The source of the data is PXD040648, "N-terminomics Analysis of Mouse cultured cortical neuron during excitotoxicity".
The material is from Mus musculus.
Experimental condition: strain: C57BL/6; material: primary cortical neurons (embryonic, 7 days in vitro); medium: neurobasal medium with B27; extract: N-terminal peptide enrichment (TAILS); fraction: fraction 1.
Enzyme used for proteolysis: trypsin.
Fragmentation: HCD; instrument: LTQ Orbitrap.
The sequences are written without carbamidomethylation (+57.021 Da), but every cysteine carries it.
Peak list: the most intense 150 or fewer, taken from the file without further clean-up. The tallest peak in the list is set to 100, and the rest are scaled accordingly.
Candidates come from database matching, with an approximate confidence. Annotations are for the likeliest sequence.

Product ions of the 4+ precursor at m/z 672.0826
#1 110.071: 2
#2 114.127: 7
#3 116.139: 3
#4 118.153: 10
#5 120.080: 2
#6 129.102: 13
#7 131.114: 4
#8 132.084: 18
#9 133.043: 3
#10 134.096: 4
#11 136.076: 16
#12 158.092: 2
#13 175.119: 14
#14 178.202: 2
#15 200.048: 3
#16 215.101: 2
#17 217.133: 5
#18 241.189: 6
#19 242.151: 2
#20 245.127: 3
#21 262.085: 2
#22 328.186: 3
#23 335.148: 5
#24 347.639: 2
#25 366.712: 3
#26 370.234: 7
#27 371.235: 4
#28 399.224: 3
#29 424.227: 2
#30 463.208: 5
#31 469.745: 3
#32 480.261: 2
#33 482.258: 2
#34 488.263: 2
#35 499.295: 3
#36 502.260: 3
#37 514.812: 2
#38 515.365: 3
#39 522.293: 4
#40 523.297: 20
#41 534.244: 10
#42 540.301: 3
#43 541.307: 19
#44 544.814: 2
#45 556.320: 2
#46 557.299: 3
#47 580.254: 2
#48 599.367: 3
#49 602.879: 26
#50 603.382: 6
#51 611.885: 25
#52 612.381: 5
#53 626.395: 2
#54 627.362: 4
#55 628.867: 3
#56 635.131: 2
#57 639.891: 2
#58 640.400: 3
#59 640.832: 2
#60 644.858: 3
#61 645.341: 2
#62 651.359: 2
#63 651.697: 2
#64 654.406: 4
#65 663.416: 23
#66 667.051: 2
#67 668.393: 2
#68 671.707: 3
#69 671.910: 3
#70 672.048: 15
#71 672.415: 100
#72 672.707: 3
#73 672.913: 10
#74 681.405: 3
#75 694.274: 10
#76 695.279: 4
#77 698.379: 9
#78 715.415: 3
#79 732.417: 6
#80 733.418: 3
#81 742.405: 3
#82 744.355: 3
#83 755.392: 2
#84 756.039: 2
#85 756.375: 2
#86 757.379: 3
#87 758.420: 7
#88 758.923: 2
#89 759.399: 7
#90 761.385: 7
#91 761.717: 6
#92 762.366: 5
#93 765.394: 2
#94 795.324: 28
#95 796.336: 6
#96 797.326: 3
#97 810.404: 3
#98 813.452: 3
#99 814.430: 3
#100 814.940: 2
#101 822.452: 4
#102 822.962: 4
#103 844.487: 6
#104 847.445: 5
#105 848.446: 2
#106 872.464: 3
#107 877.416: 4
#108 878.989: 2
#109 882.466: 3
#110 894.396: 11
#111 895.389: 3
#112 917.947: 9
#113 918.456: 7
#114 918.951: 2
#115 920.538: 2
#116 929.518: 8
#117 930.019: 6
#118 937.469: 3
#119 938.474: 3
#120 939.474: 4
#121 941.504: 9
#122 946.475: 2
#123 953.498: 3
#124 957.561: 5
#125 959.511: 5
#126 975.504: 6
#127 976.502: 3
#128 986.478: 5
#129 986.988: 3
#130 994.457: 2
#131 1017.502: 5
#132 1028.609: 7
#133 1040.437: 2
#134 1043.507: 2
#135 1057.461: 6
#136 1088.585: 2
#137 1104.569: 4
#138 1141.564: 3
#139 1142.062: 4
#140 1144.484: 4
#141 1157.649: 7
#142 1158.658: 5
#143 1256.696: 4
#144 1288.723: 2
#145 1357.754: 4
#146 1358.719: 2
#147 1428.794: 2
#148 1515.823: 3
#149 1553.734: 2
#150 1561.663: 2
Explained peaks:
110.071  imm. H
120.080  imm. F
132.084  a1
133.043  imm. C(cam)
158.092  y1-NH3
175.119  y1
335.148  y2
366.712  y6(2+)
424.227  y7(2+)
644.858  y11(2+)
732.417  y6
733.418  y6 13C
761.385  y21(3+)
761.717  y21(3+) 13C
810.404  y14(2+)
847.445  y7
848.446  y7 13C
917.947  y17(2+)
918.456  y17(2+) 13C
918.951  y17(2+) 13C2
975.504  y8
976.502  y8 13C
986.478  y18(2+)
986.988  y18(2+) 13C
1043.507  y19(2+)
1088.585  y9
1141.564  y21(2+)
1142.062  y21(2+) 13C
ID: [+28.0313]-MPFPVNHGASSEDSLLQDAAK[+28.0313]VCR
Confidence in the match: 40%